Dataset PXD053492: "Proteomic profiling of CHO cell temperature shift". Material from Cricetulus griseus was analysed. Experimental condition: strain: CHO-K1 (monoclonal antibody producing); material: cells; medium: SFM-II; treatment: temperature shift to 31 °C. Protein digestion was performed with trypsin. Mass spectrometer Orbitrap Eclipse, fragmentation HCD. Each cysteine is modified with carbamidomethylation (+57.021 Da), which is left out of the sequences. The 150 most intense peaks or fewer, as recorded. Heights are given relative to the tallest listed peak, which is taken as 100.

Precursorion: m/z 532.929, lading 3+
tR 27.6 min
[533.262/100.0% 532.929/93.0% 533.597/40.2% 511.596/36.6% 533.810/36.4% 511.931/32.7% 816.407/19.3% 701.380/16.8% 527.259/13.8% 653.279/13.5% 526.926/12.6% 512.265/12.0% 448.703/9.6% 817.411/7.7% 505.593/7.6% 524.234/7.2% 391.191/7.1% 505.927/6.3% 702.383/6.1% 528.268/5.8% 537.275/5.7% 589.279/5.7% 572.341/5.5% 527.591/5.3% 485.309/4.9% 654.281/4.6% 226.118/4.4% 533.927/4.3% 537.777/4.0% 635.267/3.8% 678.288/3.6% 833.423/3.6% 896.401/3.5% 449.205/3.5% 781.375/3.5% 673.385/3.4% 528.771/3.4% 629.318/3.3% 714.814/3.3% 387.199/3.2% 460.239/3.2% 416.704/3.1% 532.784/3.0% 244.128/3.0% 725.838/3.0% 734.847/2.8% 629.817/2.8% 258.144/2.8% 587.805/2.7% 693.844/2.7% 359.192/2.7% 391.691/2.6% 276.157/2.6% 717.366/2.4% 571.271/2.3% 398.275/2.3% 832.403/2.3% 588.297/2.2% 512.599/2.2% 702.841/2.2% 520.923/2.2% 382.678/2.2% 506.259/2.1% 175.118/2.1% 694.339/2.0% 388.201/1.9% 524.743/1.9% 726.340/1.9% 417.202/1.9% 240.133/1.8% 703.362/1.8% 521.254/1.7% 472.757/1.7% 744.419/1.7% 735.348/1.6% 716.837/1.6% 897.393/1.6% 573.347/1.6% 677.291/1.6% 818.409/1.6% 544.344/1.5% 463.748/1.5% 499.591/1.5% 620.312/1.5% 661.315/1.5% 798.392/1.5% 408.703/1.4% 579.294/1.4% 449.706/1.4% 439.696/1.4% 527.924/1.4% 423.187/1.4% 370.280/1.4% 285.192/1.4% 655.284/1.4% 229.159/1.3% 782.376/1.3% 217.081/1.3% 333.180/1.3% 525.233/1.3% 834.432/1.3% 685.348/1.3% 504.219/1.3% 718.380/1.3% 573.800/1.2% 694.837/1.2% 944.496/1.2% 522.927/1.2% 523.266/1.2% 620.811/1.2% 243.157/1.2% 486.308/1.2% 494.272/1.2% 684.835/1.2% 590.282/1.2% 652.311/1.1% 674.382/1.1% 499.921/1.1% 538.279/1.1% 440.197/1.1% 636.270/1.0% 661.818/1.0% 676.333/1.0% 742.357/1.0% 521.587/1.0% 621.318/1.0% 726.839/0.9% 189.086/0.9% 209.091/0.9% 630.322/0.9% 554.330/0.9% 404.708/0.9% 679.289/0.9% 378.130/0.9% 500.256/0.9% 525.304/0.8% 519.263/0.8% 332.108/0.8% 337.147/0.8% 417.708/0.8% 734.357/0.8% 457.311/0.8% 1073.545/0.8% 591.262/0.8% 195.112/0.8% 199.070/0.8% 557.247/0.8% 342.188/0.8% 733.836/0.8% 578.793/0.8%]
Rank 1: no reliable match
Neutral mass: 1595.765 Da